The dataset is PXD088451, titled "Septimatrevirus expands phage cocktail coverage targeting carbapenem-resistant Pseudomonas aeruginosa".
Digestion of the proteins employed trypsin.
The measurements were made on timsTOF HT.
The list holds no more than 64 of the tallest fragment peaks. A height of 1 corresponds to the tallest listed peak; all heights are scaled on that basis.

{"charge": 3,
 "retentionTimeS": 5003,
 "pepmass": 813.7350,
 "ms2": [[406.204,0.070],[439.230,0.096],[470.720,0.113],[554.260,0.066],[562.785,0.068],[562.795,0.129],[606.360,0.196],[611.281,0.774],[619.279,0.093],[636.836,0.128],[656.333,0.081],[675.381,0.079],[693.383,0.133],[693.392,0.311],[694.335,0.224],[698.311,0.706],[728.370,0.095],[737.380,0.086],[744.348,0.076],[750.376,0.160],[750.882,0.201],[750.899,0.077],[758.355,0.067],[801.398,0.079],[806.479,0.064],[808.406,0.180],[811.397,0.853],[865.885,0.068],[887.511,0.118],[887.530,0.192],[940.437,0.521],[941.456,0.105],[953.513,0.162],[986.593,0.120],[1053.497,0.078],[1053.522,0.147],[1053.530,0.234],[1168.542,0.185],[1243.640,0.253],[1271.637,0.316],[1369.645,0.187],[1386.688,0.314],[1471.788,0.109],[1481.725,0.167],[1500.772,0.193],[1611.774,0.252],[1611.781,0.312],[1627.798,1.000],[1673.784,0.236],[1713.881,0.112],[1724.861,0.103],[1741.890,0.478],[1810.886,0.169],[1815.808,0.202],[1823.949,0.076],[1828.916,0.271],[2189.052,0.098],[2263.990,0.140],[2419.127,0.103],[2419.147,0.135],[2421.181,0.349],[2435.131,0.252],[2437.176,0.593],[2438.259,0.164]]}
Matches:
1) IHLLESPYGNFDLELSGDYTR (confidence 0.99)
Modifications: none
Formula: C110H163N27O36
Measured neutral mass: 2438.183 Da
Stretches of unproven order: I1-H2, L3-E5, P7-Y8, G9-N10, Y19-R21
Fragment assignments: y3 439.230, y4 554.260, y5 611.281, y6 698.311, y7 811.397, y7^2+ 406.204, y8 940.437, y8^2+ 470.720, y9 1053.522, y10 1168.542, y19 2189.052, b5 606.360, b6 693.392, b8 953.513, b10^2+ 562.795, b11 1271.637, b12 1386.688, b13^2+ 750.376, b15 1741.890, b16 1828.916, y16-18 1815.808, b6-18 675.381, b12-17 1369.645, b13-18 1481.725, b14-17 1611.774, b15-17 1724.861, b16-18 1810.886, a15 1713.881, b13^2+ isotope 750.882